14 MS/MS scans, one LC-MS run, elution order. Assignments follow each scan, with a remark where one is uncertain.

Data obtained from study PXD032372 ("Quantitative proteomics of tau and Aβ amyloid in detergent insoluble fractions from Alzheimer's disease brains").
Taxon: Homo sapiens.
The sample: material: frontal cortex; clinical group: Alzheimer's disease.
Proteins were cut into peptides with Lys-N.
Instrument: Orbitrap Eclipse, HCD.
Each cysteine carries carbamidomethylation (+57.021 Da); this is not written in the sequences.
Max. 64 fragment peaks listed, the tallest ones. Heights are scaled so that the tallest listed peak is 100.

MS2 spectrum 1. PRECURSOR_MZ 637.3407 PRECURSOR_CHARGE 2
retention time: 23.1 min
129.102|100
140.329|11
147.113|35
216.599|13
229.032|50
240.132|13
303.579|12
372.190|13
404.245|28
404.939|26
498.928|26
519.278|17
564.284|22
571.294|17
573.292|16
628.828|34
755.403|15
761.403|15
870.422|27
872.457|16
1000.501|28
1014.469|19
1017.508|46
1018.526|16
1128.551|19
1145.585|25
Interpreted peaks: y(1)-H2O = 129.102, y(9) = 1017.508, y(1) = 147.113, precursor-NH3++ = 628.828, y(9)-NH3 = 1000.501, y(4) = 404.245, b(7) = 870.422, y(10) = 1145.585, b(10)++ = 564.284, y(10)-NH3 = 1128.551, b(9) = 1014.469, y(5) = 519.278, y(10)++ = 573.292, b(6) = 755.403, y(7) = 761.403, b(2)-NH3 = 240.132
Candidate: KQQQELDGSLK (0.99)
Molecular formula: C53H92N16O20
Precursor mass error: -0.4 ppm
Share of listed intensity explained: 70%
Cleavages seen: 7 of 10
From protein: STE20-like serine/threonine-protein kinase (SLK, Q9H2G2)
Residues: 966-976
Residues the ladder does not order: E5-L6, G8-S9

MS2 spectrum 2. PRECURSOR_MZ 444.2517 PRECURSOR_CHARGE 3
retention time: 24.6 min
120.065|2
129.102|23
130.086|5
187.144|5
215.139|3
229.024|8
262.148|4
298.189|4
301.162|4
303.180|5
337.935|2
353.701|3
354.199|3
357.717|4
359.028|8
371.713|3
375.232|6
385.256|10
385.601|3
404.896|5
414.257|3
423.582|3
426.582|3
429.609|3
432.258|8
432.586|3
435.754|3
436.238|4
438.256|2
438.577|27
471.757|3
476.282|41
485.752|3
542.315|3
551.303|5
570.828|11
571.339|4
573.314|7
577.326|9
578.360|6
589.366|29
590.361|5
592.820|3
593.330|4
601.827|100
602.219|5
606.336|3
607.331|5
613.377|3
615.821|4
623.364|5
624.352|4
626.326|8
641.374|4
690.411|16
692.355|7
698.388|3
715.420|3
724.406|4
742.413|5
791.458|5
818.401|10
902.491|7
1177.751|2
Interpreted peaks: y(11)++ = 601.827, y(4) = 476.282, precursor-NH3+++ = 438.577, y(5) = 577.326, y(6) = 692.355, y(8) = 902.491, y(10)++ = 573.314, GSR internal = 301.162, b(11)++ = 606.336, y(11)-H2O++ = 592.820, b(9)++ = 471.757, y(2)-H2O = 215.139, y(1) = 120.065
Candidate: KGSRPIDTSRLT (0.99)
Molecular formula: C55H99N19O19
Precursor mass error: -2.4 ppm
Share of listed intensity explained: 43%
Cleavages seen: 8 of 11
From protein: Eukaryotic translation initiation factor 4 gamma 1 (EIF4G1, Q04637)
Residues: 1059-1070
Residues the ladder does not order: S3-R4, P5-I6, R10-L11

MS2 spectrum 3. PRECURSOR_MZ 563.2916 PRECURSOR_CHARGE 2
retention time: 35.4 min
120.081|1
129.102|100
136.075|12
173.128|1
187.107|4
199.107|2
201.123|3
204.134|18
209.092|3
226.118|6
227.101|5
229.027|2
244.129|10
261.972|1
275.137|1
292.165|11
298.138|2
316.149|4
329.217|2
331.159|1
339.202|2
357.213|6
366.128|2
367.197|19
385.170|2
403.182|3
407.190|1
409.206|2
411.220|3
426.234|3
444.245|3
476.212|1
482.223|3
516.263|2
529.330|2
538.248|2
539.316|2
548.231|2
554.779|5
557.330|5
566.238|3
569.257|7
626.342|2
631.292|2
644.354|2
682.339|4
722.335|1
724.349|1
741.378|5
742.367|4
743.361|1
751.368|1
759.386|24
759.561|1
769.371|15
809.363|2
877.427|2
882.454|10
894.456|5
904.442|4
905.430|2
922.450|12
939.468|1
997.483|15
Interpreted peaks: b(7) = 759.386, y(3) = 367.197, y(2) = 204.134, y(7) = 769.371, y(9) = 997.483, b(8) = 922.450, imm(Y) = 136.075, YK internal = 292.165, y(8) = 882.454, b(2) = 244.129, y(5) = 569.257, b(3) = 357.213, b(2)-H2O = 226.118, precursor-NH3++ = 554.779, b(2)-NH3 = 227.101, b(7)-H2O = 741.378, a(8) = 894.456, b(5) = 557.330, b(7)-NH3 = 742.367, b(8)-H2O = 904.442, y(6) = 682.339, DIS internal = 316.149, y(2)-NH3 = 187.107, SLSD internal = 403.182, IS internal = 201.123, y(4) = 482.223, b(4) = 444.245, b(4)-H2O = 426.234, b(8)-NH3 = 905.430, b(5)-H2O = 539.316, DIS-H2O internal = 298.138, a(3) = 329.217, b(3)-H2O = 339.202, a(5) = 529.330, b(6) = 644.354, SDY internal = 366.128, DYK internal = 407.190, IS-CO internal = 173.128, y(7)-H2O = 751.368
Candidate: KDISLSDYKG (0.99)
Molecular formula: C49H80N12O18
Precursor mass error: -2.4 ppm
Share of listed intensity explained: 63%
Cleavages seen: 8 of 9
From protein: Peroxiredoxin-1 (PRDX1, Q06830)
Residues: 27-36
Residues the ladder does not order: K9-G10

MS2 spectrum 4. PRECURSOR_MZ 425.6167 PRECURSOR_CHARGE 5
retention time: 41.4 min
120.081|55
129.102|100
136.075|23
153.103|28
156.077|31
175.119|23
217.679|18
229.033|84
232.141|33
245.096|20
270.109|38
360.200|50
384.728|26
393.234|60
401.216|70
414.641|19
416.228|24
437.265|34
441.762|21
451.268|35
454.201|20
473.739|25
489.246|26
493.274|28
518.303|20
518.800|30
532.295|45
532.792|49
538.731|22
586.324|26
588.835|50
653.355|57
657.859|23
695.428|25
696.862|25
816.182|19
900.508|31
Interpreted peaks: b(11)++ = 653.355, y(3) = 360.200, b(10)++ = 588.835, b(9)++ isotope = 532.792, b(9)++ = 532.295, y(2) = 232.141, y(4) = 489.246, b(12)++ = 696.862, y(1) = 175.119
Candidate: KAHEWARAIIESDQEQGR (0.90)
Molecular formula: C90H142N30O30
Precursor mass error: -1.7 ppm
Share of listed intensity explained: 27%
Cleavages seen: 8 of 17
From protein: Secernin-1 (SCRN1, Q12765)
Residues: 349-366
Residues the ladder does not order: K1-I9, D13-Q14

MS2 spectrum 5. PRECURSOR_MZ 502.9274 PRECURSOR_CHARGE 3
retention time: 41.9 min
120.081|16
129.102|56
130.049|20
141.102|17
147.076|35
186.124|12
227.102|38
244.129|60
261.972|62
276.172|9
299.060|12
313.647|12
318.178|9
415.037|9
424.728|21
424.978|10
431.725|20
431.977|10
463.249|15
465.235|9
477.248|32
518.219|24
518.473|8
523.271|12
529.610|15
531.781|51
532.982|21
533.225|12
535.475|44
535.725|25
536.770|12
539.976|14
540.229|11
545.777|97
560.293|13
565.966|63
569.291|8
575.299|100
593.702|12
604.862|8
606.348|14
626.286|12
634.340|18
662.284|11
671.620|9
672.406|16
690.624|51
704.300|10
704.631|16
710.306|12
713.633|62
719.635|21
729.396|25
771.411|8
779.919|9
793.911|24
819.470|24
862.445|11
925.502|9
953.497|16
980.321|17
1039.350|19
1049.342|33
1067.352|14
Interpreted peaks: b(2) = 244.129, b(2)-NH3 = 227.102, imm(F) = 120.081, b(6) = 626.286, b(6)++ = 313.647, y(3) = 318.178, b(9)++ = 465.235
Candidate: KDSTGHVGFIFKNG (0.90)
Molecular formula: C68H103N19O20
Precursor mass error: -1.5 ppm
Share of listed intensity explained: 10%
Cleavages seen: 4 of 13
From protein: Syntenin-1 (SDCBP, O00560)
Residues: 203-216
Residues the ladder does not order: K1-D2, S3-H6, V7-F9, I10-F11, K12-G14

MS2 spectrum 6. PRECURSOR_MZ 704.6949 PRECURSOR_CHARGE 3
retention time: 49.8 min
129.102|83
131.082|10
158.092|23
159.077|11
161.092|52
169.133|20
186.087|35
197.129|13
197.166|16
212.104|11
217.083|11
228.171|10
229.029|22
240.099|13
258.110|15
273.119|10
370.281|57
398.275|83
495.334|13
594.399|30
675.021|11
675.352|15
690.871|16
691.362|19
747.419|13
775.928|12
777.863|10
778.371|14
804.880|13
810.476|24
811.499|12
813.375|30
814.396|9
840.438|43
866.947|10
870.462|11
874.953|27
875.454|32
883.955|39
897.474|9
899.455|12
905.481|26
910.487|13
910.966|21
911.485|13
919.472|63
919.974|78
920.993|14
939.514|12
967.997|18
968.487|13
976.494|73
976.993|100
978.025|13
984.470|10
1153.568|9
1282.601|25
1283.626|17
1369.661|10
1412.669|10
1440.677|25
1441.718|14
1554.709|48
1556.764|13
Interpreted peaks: b(19)++ isotope = 976.993, b(4) = 398.275, b(18)++ isotope = 919.974, b(19)++ = 976.494, b(18)++ = 919.472, a(4) = 370.281, y(2) = 161.092, b(16)++ = 840.438, b(17)++ = 883.955, b(17)-NH3++ = 875.454, b(6) = 594.399, b(17)-H2O++ = 874.953, b(8) = 810.476, b(18)-NH3++ = 910.966, b(19)-NH3++ = 967.997, b(13)++ = 690.871, y(3)-NH3 = 258.110, b(5) = 495.334, b(14)++ = 747.419, b(9) = 939.514, b(15)++ = 775.928, SAN internal = 273.119, b(2) = 228.171
Candidate: KVGIPVTDENGNRLGESANAA (0.99)
Molecular formula: C87H146N28O33
Precursor mass error: +1.0 ppm
Share of listed intensity explained: 54%
Cleavages seen: 13 of 20
From protein: Sideroflexin-1 (SFXN1, Q9H9B4)
Residues: 202-222
Residues the ladder does not order: K1-V2, G3-I4, T7-D8, N10-R13

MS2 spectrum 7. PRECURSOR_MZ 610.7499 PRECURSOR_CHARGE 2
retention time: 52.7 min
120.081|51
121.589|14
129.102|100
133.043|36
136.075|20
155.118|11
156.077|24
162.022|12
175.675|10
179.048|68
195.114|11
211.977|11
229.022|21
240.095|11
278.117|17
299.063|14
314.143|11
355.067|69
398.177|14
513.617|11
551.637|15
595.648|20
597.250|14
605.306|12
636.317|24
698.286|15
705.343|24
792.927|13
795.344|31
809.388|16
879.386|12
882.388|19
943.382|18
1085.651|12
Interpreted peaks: y(1) = 179.048, imm(F) = 120.081, imm(C(cam)) = 133.043, b(5) = 636.317, b(7) = 943.382, y(2) = 278.117, b(7)-CH4SO = 879.386
Candidate: KSCFLCM[Oxidation]VC (0.90)
Molecular formula: C49H81N13O15S4
Precursor mass error: -0.4 ppm
Share of listed intensity explained: 29%
Cleavages seen: 3 of 8
From protein: Cysteine and glycine-rich protein 1 (CSRP1, P21291)
Residues: 32-40
Residues the ladder does not order: K1-L5, C6-M7

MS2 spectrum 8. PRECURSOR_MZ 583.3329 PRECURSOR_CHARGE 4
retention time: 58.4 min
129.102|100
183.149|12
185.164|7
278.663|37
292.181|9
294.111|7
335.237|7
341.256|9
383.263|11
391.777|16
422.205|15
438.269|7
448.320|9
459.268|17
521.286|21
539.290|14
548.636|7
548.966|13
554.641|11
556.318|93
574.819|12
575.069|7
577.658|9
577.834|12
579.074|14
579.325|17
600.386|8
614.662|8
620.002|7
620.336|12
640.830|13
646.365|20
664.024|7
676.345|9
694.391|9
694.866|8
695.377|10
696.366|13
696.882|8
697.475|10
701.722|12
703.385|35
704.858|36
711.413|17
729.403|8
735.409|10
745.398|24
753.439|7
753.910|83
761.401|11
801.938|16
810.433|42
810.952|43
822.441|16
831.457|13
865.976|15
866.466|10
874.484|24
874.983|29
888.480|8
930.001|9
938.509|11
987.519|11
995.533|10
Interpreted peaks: y(5) = 556.318, y(13)++ = 753.910, y(5)++ = 278.663, y(12)++ = 703.385, y(15)++ isotope = 874.983, y(15)++ = 874.484, y(13)-NH3++ = 745.398, y(9)++ = 521.286, y(11)++ = 646.365, y(4) = 459.268, precursor-NH3++++ isotope = 579.325, b(6) = 711.413, b(14)-H2O++ = 822.441, y(14)-NH3++ = 801.938, y(15)-NH3++ = 865.976, precursor-NH3++++ = 579.074, y(5)-NH3 = 539.290, b(14)++ = 831.457, y(10)++ = 577.834, y(18)+++ = 701.722, b(14)+++ = 554.641, y(16)++ = 938.509, y(17)++ = 995.533, y(16)-NH3++ = 930.001, b(3) = 341.256, b(6)-NH3 = 694.391, b(5)++ = 292.181, y(12)-NH3++ = 694.866, y(17)+++ = 664.024, b(4)-NH3 = 438.269
Candidate: KVLNQQLTNHIRDTLPGLRN (0.99)
Molecular formula: C100H172N34O30
Precursor mass error: +2.0 ppm
Share of listed intensity explained: 54%
Cleavages seen: 13 of 19
From protein: Dynamin-1 (DNM1, Q05193)
Residues: 279-298
Residues the ladder does not order: K1-V2, R12-T14, G17-N20

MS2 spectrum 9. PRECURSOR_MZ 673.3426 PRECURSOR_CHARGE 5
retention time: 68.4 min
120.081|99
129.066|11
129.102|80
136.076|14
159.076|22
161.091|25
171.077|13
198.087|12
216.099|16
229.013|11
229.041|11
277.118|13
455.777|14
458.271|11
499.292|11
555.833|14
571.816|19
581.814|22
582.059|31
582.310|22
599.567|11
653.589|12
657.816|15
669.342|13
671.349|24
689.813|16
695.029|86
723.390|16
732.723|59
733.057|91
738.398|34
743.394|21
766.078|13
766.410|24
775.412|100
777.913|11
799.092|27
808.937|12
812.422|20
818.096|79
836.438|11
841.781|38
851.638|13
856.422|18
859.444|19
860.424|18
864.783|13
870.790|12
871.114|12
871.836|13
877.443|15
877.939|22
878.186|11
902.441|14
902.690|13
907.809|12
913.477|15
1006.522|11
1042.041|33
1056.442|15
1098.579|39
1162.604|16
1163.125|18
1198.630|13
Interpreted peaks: b(20)+++ = 775.412, imm(F) = 120.081, b(19)+++ isotope = 733.057, b(18)+++ = 695.029, b(22)+++ = 818.096, b(19)+++ = 732.723, b(19)++ = 1098.579, b(23)+++ = 841.781, b(18)++ = 1042.041, b(21)+++ = 799.092, y(2) = 161.091, b(17)+++ = 671.349, AS internal = 159.076, b(20)++ = 1162.604, SQ internal = 216.099, b(9)++ = 555.833, FE internal = 277.118, b(24)+++ = 870.790, SQ-H2O internal = 198.087, AG internal = 129.066, b(8)++ = 499.292, b(17)++ = 1006.522
Candidate: KVLERDQKLSELDDRADALQAGASQFETSAA (0.90)
Molecular formula: C141H232N42O53
Precursor mass error: +0.5 ppm
Share of listed intensity explained: 53%
Cleavages seen: 11 of 30
Residues the ladder does not order: K1-K8, S10-D17, Q25-S29

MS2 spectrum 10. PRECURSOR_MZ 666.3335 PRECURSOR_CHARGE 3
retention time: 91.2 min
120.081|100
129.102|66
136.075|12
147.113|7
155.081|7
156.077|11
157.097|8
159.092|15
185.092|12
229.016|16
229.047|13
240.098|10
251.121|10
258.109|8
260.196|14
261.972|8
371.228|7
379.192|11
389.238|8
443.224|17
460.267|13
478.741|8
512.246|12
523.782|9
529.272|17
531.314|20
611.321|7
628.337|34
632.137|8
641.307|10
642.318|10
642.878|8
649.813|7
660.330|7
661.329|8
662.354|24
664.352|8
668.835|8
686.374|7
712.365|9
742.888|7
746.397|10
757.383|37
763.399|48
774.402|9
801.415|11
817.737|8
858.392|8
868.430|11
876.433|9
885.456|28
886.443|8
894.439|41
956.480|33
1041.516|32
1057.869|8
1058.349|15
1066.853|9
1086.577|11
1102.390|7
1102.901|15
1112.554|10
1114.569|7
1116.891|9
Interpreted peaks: imm(F) = 120.081, y(1)-H2O = 129.102, y(7) = 763.399, y(8) = 894.439, b(7) = 757.383, b(6) = 628.337, b(9) = 956.480, y(9) = 1041.516, b(8) = 885.456, y(6) = 662.354, y(5) = 531.314, b(5) = 529.272, b(8)++ = 443.224, y(2) = 260.196, y(4) = 460.267, b(5)-NH3 = 512.246, b(7)++ = 379.192, y(10) = 1112.554, EQ-H2O internal = 240.098, y(8)-H2O = 876.433, EQ internal = 258.109, y(3) = 389.238, b(9)++ = 478.741, y(1) = 147.113, precursor-H2O+++ = 660.330, b(6)-NH3 = 611.321, y(3)-H2O = 371.228
Candidate: KNATNVEQAFMTMAAEIK (0.99)
Molecular formula: C85H141N23O28S2
Precursor mass error: +1.4 ppm
Share of listed intensity explained: 64%
Cleavages seen: 13 of 17
Residues the ladder does not order: K1-N5

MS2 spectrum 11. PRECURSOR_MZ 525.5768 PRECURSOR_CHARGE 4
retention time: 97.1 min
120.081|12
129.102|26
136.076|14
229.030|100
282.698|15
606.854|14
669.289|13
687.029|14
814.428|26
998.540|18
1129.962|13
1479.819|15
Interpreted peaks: b(2)++ = 129.102, y(7) = 814.428, y(9) = 998.540, b(5)++ = 282.698, y(11)++ = 606.854, imm(F) = 120.081
Candidate: KKLPPLPLTLALGAFLNHR (0.90)
Molecular formula: C100H167N27O22
Precursor mass error: +0.1 ppm
Share of listed intensity explained: 40%
Cleavages seen: 5 of 18
From protein: Mitochondrial import receptor subunit TOM40 homolog (TOMM40, O96008)
Residues: 330-348
Residues the ladder does not order: L3-P5, L6-L8, T9-L10, A11-L12, G13-R19

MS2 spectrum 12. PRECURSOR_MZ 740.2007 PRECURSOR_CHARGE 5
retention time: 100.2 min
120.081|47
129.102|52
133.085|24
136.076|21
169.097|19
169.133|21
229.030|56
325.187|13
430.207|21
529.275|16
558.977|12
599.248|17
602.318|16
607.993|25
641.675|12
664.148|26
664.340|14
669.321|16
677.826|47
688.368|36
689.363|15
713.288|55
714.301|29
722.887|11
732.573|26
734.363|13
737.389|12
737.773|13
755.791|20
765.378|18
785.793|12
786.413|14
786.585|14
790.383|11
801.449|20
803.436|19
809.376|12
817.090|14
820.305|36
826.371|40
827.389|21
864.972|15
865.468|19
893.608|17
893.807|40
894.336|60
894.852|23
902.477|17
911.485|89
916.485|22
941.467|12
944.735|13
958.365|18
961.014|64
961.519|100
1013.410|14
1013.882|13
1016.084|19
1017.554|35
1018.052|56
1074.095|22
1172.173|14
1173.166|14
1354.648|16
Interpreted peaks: b(18)++ isotope = 961.519, b(17)++ = 911.485, b(18)++ = 961.014, b(19)++ isotope = 1018.052, y(8) = 713.288, y(14)++ = 677.826, imm(F) = 120.081, y(9) = 826.371, b(19)++ = 1017.554, b(17)+++ = 607.993, b(20)++ = 1074.095, PAFN internal = 430.207, imm(Y) = 136.076, b(15)++ = 803.436, b(2)-NH3 = 169.097, y(7) = 599.248, b(17)-H2O++ = 902.477, y(14) = 1354.648, y(14)-NH3++ = 669.321, PAFNV internal = 529.275, b(22)++ = 1172.173, y(30)+++ = 1013.882
Candidate: KGVPLYRHIADLAGNSEVILPVPAFNVINGGSHAGN (0.90)
Molecular formula: C166H262N48O48
Precursor mass error: +3.6 ppm
Share of listed intensity explained: 47%
Cleavages seen: 10 of 35
From protein: Alpha-enolase (ENO1, P06733)
Residues: 126-161
Residues the ladder does not order: K1-Y6, R7-N15, S16-E17, P21-V22, P23-V27, G30-N36

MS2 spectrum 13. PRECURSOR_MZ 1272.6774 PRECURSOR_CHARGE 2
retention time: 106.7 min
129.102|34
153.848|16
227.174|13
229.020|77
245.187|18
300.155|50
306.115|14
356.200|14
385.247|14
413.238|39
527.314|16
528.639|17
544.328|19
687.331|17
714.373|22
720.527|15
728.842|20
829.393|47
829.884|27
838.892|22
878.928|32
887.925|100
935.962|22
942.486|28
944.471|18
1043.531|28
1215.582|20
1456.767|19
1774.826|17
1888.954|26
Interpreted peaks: b(18)++ = 887.925, IGE internal = 300.155, b(8) = 829.393, y(4)-H2O = 413.238, b(18)-H2O++ = 878.928, b(10) = 1043.531, b(9) = 942.486, b(17)-NH3++ = 829.884, b(19)-NH3++ = 935.962, b(7) = 714.373, b(15)-H2O++ = 728.842, b(12) = 1215.582, y(5) = 544.328, b(19)++ = 944.471, y(2) = 245.187, b(18) = 1774.826, b(14)++ = 687.331, y(2)-H2O = 227.174
Candidate: KVATAQDDITGDGTTSNVLIIGELL (0.90)
Molecular formula: C109H186N28O41
Precursor mass error: +2.8 ppm
Share of listed intensity explained: 65%
Cleavages seen: 10 of 24
From protein: T-complex protein 1 subunit zeta (CCT6A, P40227)
Residues: 79-103
Residues the ladder does not order: K1-D7, G11-D12, G13-T14, T15-V18, I21-E23

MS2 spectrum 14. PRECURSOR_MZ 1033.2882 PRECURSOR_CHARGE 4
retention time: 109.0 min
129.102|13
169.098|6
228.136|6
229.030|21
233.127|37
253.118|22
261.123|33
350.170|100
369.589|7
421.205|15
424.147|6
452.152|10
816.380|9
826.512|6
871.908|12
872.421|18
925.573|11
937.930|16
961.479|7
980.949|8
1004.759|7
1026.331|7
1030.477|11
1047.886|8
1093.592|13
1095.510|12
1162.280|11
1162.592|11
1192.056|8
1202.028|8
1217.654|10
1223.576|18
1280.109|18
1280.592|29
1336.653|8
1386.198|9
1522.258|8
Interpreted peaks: y(3) = 350.170, PY-CO internal = 233.127, PY internal = 261.123, y(2) = 253.118, b(22)++ = 1280.109, b(21)++ = 1223.576, y(4) = 421.205, b(10) = 1093.592, b(15)++ = 871.908, b(18)++ = 1030.477, b(24)++ = 1386.198, b(23)++ = 1336.653, b(17)++ = 980.949, AP internal = 169.098
Candidate: KQFAPIHAEAPEFM[Oxidation]EMSVEQEILVTGIKVVDLLAPYA (0.70) or KQFAPIHAEAPEFMEM[Oxidation]SVEQEILVTGIKVVDLLAPYA (0.20)
Localization is not certain.
From protein: ATP synthase F(1) complex subunit beta, mitochondrial (ATP5F1B, P06576)
Residues: 161-197